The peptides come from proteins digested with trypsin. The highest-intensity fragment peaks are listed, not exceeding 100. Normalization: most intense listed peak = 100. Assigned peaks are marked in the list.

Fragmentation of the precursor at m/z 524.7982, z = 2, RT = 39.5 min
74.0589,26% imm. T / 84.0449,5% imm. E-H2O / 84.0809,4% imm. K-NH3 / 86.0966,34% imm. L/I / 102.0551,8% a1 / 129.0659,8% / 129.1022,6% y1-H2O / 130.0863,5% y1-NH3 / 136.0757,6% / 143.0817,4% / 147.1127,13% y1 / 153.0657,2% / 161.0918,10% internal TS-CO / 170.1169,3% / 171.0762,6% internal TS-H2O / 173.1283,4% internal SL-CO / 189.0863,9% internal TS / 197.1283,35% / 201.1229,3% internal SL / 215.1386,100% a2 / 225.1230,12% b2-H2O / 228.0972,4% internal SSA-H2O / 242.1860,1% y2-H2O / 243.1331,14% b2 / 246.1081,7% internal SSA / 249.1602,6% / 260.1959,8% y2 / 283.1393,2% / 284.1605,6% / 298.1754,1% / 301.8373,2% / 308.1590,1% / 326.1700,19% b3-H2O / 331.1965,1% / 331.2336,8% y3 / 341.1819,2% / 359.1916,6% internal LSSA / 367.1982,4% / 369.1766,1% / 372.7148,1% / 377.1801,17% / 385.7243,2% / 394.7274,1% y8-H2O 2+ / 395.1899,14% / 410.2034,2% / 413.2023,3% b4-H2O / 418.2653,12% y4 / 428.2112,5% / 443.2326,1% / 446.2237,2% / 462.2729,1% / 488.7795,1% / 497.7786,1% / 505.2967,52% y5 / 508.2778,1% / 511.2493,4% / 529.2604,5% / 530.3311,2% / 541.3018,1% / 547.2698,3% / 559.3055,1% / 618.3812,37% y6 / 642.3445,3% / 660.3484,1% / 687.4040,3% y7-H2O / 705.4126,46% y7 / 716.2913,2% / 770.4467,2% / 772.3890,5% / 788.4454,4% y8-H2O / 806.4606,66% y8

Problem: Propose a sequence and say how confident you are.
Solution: EITSLSSALK 0.99

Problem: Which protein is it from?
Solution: Exo-1,4-beta-D-glucosaminidase (SMACR_05835, A0A8S8ZJT7), residues 734 to 743.

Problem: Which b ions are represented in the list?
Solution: b2.